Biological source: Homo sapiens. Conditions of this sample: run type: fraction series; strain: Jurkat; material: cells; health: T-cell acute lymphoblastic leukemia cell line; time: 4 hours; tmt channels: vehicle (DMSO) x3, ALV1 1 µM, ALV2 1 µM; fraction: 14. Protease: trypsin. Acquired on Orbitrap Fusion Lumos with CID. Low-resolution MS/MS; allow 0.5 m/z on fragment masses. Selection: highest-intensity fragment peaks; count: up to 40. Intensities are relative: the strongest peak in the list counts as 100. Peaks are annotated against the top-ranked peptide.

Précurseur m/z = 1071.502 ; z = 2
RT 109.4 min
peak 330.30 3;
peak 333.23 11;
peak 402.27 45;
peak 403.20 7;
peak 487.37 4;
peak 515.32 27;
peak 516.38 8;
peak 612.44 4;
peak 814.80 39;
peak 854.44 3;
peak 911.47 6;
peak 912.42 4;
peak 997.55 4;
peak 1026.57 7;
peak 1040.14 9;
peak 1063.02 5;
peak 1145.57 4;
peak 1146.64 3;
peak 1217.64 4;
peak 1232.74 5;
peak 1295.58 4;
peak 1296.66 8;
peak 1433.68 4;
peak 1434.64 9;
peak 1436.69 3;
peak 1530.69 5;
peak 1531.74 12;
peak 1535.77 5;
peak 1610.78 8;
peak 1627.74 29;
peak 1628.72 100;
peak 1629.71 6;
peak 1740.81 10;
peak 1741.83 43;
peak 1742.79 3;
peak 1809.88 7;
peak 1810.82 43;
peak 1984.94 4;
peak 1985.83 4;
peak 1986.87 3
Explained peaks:
ion	m/z
y3	333.23
b2	402.27
b2 M+1	403.20
a3	487.37
b3	515.32
b3 M+1	516.38
b4	612.44
y15 2+	814.80
y7	854.44
y8	911.47
b8	997.55
y10	1145.57
y10 M+1	1146.64
y13	1433.68
y14	1530.69
y15-NH3	1610.78
y15	1627.74
y16	1740.81
b15	1809.88
Suggested sequence: (+229.16)-GDIPPGC(+57.02)AAYGFVC(+57.02)DGTR
Estimated confidence: 90%
Elemental formula: C89[13C]4H141N24[15N]O29S2
Explained intensity: 44%
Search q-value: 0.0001
Protein match: Host cell factor 1 (HCFC1, P51610)
Position in protein: 76-93
Organism: Homo sapiens
Measured neutral mass: 2140.989 Da
Order not shown by the fragments: G1-D2, G6-A8, A9-Y10, F12-D15, G16-R18